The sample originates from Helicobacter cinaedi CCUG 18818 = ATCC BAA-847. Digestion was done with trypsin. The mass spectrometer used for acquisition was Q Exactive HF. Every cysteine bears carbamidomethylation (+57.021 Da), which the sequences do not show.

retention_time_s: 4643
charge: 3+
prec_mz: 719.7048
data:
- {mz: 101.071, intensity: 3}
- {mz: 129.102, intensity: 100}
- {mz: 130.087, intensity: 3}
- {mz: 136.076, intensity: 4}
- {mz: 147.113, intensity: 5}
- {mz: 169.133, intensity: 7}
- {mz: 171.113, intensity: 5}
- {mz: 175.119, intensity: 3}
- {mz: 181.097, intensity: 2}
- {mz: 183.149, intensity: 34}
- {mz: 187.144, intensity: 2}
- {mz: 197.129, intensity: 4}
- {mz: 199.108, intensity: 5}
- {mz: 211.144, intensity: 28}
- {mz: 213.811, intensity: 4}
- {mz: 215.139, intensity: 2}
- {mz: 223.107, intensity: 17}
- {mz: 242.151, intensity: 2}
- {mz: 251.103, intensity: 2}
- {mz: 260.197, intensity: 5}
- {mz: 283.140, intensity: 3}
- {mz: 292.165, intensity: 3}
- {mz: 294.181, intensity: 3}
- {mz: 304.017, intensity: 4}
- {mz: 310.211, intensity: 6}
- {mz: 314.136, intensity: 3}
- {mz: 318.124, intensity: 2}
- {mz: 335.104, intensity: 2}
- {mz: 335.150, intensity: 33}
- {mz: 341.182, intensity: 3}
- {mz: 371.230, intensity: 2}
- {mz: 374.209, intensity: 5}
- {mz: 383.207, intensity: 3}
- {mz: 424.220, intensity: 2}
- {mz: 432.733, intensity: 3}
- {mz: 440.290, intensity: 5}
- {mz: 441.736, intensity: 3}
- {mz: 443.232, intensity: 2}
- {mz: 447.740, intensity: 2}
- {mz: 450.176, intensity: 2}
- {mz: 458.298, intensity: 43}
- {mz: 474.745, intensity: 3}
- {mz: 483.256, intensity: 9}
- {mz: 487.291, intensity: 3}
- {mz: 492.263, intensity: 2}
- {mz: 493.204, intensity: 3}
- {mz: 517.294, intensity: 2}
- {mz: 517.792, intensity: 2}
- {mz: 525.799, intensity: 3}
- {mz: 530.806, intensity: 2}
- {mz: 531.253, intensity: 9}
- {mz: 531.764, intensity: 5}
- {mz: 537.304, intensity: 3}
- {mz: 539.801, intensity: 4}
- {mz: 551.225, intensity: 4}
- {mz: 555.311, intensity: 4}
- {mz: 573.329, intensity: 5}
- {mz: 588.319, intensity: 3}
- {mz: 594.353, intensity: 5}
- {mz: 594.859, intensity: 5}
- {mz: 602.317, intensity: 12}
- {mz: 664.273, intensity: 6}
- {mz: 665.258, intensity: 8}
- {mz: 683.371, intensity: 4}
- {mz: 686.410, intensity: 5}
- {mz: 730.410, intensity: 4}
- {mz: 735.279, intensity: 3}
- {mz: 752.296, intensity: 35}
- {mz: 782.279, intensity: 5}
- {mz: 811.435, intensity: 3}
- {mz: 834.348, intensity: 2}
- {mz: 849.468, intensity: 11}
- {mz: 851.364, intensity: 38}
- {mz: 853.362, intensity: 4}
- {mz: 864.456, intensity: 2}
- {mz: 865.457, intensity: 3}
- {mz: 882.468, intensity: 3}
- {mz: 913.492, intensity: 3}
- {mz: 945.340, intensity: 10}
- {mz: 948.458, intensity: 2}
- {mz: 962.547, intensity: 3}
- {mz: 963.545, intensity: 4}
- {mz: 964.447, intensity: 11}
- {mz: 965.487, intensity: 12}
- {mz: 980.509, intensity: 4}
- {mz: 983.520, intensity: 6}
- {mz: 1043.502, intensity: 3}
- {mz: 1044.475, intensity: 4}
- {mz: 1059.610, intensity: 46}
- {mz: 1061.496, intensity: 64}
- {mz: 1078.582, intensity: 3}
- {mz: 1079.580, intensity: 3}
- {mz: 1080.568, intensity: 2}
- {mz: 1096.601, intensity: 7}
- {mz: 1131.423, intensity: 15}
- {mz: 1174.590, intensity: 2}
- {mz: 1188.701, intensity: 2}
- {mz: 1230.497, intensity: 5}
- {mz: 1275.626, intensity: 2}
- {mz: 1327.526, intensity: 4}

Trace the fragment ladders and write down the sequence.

The precursor has m/z 719.7048 and charge 3+, which gives a neutral mass of 2156.093 Da.

y ladder, read from the C-terminal end, beginning with water plus a proton (19.018):
y1 175.119: +156.101 = R
y2 335.150: +160.031 = C(+57.02)
y3 450.176: +115.026 = D
y4 551.225: +101.049 = T
y5 665.258: +114.033 = N
y6 752.296: +87.038 = S
y7 851.364: +99.068 = V
y8 964.447: +113.083 = L/I
y9 1061.496: +97.049 = P
y10 1174.590: +113.094 = L/I
y11 1275.626: +101.036 = T
Last y ion to MH+: 881.47 = an unread stretch

Take a proton (1.007) as the start and read the b series from the N-terminus:
b2 199.108: +198.101 = a mass that would fit P + T
b3 314.136: +115.028 = D
b5 555.311: +241.175 = a mass that would fit K + L/I
b6 683.371: +128.060 = Q
b7 811.435: +128.064 = Q
b8 882.468: +71.033 = A
b9 983.520: +101.052 = T
b10 1096.601: +113.081 = L/I

Together the steps give (198.101 Da)D(241.175 Da)QQATLPLVSNTDCR, with each open stretch written as its mass. Mass does not tell L from I, so L stands for either.

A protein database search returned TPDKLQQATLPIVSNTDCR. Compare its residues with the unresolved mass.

198.101 = TP (calculated 198.100)
241.175 = KL (calculated 241.179)
Its calculated mass is 2156.090 Da, and the precursor gives 2156.093.

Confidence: 0.99
Identified fragments: 1061.496 is y9 | 851.364 is y7 | 752.296 is y6 | 335.150 is y2 | 965.487 is b9-H2O | 964.447 is y8 | 531.253 is y9(2+) | 483.256 is b9-H2O(2+) | 665.258 is y5 | 1096.601 is b10 | 310.211 is int. PIV | 983.520 is b9 | 199.108 is b2 | 171.113 is a2 | 1044.475 is y9-NH3 | 539.801 is b10-H2O(2+) | 555.311 is b5 | 551.225 is y4 | 683.371 is b6 | 735.279 is y6-NH3 | 537.304 is b5-H2O | 811.435 is b7 | 101.071 is immonium Q | 1079.580 is b10-NH3 | 1043.502 is y9-H2O | 341.182 is int. PDK | 441.736 is b8(2+) | 865.457 is b8-NH3 | 1078.582 is b10-H2O | 913.492 is y16-H2O(2+) | 314.136 is b3 | 432.733 is b8-H2O(2+) | 175.119 is y1 | 882.468 is b8 | 588.319 is b11-H2O(2+) | 450.176 is y3 | 864.456 is b8-H2O | 318.124 is y2-NH3 | 492.263 is b9(2+) | 424.220 is b4-H2O | 1174.590 is y10 | 181.097 is b2-H2O | 1275.626 is y11 | 834.348 is y7-NH3